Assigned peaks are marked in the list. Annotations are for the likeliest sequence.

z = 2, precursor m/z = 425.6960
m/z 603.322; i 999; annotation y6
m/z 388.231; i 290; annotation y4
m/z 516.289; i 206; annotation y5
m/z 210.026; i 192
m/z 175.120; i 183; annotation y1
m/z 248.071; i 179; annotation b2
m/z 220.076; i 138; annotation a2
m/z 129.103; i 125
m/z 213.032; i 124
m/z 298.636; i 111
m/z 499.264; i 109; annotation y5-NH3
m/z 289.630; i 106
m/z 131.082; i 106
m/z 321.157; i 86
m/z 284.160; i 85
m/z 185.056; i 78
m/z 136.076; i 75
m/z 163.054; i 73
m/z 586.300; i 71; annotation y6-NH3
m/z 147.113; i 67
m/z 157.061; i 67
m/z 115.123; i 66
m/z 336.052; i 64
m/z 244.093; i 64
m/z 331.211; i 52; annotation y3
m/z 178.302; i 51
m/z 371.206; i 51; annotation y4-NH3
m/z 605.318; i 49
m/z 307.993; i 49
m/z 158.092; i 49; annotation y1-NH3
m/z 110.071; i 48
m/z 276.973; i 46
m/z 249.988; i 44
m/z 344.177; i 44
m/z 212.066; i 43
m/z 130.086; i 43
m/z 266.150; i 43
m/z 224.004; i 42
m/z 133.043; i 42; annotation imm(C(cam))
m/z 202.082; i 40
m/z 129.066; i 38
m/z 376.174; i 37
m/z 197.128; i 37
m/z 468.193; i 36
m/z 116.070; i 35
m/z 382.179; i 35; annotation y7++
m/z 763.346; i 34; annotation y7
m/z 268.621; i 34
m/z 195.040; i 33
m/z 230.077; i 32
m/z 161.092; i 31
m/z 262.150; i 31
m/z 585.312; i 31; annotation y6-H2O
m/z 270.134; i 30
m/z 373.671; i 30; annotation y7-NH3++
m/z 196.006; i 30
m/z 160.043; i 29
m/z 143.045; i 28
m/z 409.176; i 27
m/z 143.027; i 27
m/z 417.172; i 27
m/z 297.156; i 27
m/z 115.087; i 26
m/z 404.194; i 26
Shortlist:
1. SC(cam)SQGGVR: high, 99%
Molecular formula: C31H55N13O13S
Monoisotopic mass: 849.3763 Da
Intensity explained: 48%
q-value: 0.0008
Measured neutral mass: 849.377 Da
Order taken from the database: G6-V7

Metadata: Proteolysis: trypsin. Tandem mass spectra were obtained on Orbitrap Fusion Lumos by means of HCD fragmentation.